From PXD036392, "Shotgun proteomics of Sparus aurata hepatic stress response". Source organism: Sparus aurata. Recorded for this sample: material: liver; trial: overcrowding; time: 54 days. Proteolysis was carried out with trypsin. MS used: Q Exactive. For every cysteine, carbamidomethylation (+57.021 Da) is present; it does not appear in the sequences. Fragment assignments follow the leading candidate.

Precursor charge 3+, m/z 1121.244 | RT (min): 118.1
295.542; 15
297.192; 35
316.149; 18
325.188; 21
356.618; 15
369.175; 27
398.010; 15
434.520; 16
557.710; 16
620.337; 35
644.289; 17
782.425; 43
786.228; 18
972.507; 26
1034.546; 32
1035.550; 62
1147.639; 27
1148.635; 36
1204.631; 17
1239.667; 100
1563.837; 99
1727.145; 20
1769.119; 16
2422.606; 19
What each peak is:
316.149  b3+
325.188  internal-PGGL
369.175  b4-H2O+
620.337  y13++
782.425  y17++
972.507  y10+
1239.667  y13+
1563.837  y17+
Potential peptides:
1. DLSAPGSAAGPAGTVTSTASVPGGLPGLGPTSAGNIQK (prob. 60%)
Precursor neutral mass: 3360.710 Da